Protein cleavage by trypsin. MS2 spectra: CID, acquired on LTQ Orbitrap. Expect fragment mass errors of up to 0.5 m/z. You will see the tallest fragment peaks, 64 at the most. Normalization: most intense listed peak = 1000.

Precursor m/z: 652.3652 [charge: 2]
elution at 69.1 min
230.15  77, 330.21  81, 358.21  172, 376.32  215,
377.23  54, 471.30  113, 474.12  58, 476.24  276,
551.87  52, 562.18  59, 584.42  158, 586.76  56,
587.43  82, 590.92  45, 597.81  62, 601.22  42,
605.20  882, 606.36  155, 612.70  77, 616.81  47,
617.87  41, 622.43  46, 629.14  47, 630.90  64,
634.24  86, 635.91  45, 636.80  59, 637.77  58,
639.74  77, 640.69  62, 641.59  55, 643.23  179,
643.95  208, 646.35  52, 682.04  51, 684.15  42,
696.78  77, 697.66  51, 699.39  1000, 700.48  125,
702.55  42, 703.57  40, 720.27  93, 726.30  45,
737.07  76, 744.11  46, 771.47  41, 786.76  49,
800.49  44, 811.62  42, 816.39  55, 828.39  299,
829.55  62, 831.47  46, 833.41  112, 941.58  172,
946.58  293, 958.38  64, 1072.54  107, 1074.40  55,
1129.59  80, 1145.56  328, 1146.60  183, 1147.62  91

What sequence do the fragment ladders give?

The precursor has m/z 652.3652 and charge 2+, which gives a neutral mass of 1302.716 Da.

From a start of water plus a proton (19.018), the y ions read from the C-terminal end:
y(n) 476.24: +457.22 = a stretch of undetermined residues
y(n) 605.20: +128.96 = E
y(n) 720.27: +115.07 = D
y(n) 833.41: +113.14 = L/I
y(n) 946.58: +113.17 = L/I
Gap from the last y ion to MH+: 357.14 = Q with the terminal +229.16

Here is the b series, read from the N-terminus and starting from a proton (1.007):
b1 358.21: +357.20 = Q with the terminal +229.16
b2 471.30: +113.09 = L/I
b3 584.42: +113.12 = L/I
b4 699.39: +114.97 = D
b5 828.39: +129.00 = E
b6 941.58: +113.19 = L/I
b7 1072.54: +130.96 = M
b8 1129.59: +57.05 = G
Delta (MH+ - H2O - last b): 156.12 = R

(tmt)-QLLDELMGR matches; calculated mass 1302.717 Da. The masses do not tell L from I, so that choice is not read from the ladders.

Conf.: 99%
Fragment matches:
m/z 330.21: a1
m/z 358.21: b1
m/z 471.30: b2
m/z 476.24: y4
m/z 584.42: b3
m/z 605.20: y5
m/z 606.36: y5 13C
m/z 643.23: p-H2O^2+
m/z 699.39: b4
m/z 700.48: b4 13C
m/z 720.27: y6
m/z 800.49: a5
m/z 816.39: y7-NH3
m/z 828.39: b5
m/z 829.55: b5 13C
m/z 833.41: y7
m/z 941.58: b6
m/z 946.58: y8
m/z 1072.54: b7
m/z 1129.59: b8